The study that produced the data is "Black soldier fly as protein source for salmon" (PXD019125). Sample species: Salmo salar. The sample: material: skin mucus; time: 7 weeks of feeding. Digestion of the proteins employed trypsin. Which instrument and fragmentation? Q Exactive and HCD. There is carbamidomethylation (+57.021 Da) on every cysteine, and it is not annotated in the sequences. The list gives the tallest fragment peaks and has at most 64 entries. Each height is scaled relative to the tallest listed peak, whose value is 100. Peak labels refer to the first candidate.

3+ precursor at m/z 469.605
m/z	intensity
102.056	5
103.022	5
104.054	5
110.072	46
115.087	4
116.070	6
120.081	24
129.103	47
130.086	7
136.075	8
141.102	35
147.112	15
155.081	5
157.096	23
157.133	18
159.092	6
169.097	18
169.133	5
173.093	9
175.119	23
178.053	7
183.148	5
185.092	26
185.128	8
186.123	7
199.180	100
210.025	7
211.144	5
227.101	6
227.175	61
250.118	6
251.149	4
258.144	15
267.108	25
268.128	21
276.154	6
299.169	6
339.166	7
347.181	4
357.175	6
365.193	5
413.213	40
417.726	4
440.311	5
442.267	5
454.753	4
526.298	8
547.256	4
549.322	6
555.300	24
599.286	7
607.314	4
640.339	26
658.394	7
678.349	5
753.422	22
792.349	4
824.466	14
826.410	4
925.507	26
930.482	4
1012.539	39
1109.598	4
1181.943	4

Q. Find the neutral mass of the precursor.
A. Computed: 1405.793 Da. Method: (m/z − 1.00728) × 3.

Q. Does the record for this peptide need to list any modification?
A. No.

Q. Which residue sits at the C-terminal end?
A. Lysine, i.e. K.

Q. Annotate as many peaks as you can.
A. 147.112 (y1 +K), 276.154 (y2 +E), 413.213 (y3 +H), 526.298 (y4 +I), 640.339 (y5 +N), 753.422 (y6 +L), 824.466 (y7 +A), 925.507 (y8 +T), 1012.539 (y9 +S), 1109.598 (y10 +P), 555.300 (y10^2), 227.175 (b2 +IL), 129.103 (y1-18), 130.086 (y1-17), 258.144 (y2-18), 199.180 (a2), 141.102 (internal-AP-28), 155.081 (internal-TA-18), 157.096 (internal-PS-28), 157.133 (internal-LA-28), 169.097 (internal-AP), 173.093 (internal-TA), 185.092 (internal-PS), 185.128 (internal-LA), 251.149 (internal-IH), 267.108 (internal-HE), 299.169 (internal-ALN), 357.175 (internal-APST), 365.193 (internal-NIH), 102.056 (E immonium), 110.072 (H immonium)

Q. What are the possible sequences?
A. ILAPSTALNIHEK
Confidence: 0.99

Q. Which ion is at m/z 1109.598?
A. The peak at m/z 1109.598 comes from y10, that is, the last 10 residues (PSTALNIHEK), charge 1+.

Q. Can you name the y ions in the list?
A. y1, y2, y3, y4, y5, y6, y7, y8, y9 and y10.